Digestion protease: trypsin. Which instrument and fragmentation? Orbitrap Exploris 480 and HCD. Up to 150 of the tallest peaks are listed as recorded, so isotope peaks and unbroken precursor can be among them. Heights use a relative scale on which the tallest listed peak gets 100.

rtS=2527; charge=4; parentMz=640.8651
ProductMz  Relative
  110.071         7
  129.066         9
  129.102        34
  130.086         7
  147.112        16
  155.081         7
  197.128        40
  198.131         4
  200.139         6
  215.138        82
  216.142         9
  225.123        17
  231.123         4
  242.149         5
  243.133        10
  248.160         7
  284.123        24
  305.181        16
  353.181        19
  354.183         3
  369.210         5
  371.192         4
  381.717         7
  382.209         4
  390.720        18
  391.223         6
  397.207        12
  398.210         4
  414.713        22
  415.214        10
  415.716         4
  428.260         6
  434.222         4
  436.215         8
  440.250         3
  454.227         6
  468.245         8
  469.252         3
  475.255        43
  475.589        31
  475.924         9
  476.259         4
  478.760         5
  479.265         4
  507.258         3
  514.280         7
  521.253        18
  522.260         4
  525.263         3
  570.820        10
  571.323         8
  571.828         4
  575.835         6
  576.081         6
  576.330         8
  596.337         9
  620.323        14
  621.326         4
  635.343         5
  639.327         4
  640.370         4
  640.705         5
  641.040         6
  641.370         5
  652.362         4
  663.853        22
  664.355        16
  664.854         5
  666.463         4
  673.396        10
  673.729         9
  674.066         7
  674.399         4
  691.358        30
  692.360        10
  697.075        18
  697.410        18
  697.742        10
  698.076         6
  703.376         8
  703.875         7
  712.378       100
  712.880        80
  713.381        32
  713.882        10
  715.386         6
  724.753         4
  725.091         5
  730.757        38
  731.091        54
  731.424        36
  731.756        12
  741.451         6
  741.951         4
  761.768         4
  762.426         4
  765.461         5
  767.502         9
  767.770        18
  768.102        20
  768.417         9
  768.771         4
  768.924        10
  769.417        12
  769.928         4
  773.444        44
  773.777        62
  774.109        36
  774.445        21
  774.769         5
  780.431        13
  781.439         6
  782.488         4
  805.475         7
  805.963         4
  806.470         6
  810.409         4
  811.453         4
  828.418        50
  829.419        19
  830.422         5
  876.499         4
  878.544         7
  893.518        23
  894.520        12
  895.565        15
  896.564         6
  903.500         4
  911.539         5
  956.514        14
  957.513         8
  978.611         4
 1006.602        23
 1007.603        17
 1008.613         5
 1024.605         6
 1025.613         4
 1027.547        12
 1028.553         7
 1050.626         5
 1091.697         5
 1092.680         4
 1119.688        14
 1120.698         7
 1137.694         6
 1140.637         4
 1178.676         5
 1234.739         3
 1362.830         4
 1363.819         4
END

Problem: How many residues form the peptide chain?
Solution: A total of 24 residues.

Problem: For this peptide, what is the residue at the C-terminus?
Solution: Lysine, K.

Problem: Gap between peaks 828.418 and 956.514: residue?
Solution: The gap comes to 128.096. The residue that fits is lysine (K), residue mass 128.095.

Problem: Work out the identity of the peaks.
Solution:
147.11,y1 +K
248.16,y2 +T
305.18,y3 +G
434.22,y4 +E
521.25,y5 +S
620.32,y6 +V
691.36,y7 +A
828.42,y8 +H
414.71,y8^2
956.51,y9 +K
478.76,y9^2
1027.55,y10 +A
514.28,y10^2
1140.64,y11 +L
570.82,y11^2
635.34,y12^2 +E
663.85,y13^2 +G
712.38,y14^2 +P
475.26,y14^3
768.92,y15^2 +L
673.40,y19^3
697.08,y20^3 +A
730.76,y21^3 +T
773.44,y22^3 +Q
243.13,b2 +EI
371.19,b3 +Q
911.54,b8
1024.61,b9 +L
1137.69,b10 +L
1234.74,b11 +P
129.10,y1-H2O
130.09,y1-NH3
810.41,y8-H2O
703.38,y14-H2O^2
225.12,b2-H2O
353.18,b3-H2O
454.23,b4-H2O
525.26,b5-H2O
780.43,b7-H2O
390.72,b7-H2O^2
893.52,b8-H2O
1006.60,b9-H2O
1119.69,b10-H2O
215.14,a2
155.08,int. PG
200.14,int. AK
242.15,int. IQ
284.12,int. PGE
397.21,int. LPGE
428.26,int. TAVR
468.25,int. PGELA
596.34,int. PGELAK
110.07,imm H
216.14,a2 13C
354.18,b3-H2O 13C
391.22,b7-H2O^2 13C
398.21,int. LPGE 13C
415.21,y8^2 13C
415.72,y8^2 13C2
469.25,int. PGELA 13C
475.59,y14^3 13C
475.92,y14^3 13C2
476.26,y14^3 13C3
479.27,y9^2 13C
522.26,y5 13C
571.32,y11^2 13C
571.83,y11^2 13C2
621.33,y6 13C
664.36,y13^2 13C
664.85,y13^2 13C2
673.73,y19^3 13C
674.07,y19^3 13C2
674.40,y19^3 13C3
692.36,y7 13C
697.41,y20^3 13C
697.74,y20^3 13C2
698.08,y20^3 13C3
703.88,y14-H2O^2 13C
712.88,y14^2 13C
713.38,y14^2 13C2
713.88,y14^2 13C3
731.09,y21^3 13C
731.42,y21^3 13C2
731.76,y21^3 13C3
773.78,y22^3 13C
774.11,y22^3 13C2
774.45,y22^3 13C3
781.44,b7-H2O 13C
829.42,y8 13C
830.42,y8 13C2
894.52,b8-H2O 13C
957.51,y9 13C
1007.60,b9-H2O 13C
1008.61,b9-H2O 13C2
1025.61,b9 13C
1028.55,y10 13C
1120.70,b10-H2O 13C

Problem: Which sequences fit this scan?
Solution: EIQTAVRLLLPGELAKHAVSEGTK
Match confidence: confident, 99%

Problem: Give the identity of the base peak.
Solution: m/z 712.378 corresponds to y14^2, i.e. the last 14 residues (PGELAKHAVSEGTK), charge 2+.

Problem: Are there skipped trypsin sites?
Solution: Missed after R7 and K16; count 2.

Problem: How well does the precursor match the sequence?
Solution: Theory gives m/z 640.8669; the error is then -2.8 ppm.

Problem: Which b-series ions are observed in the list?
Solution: b2, b3, b8, b9, b10 and b11.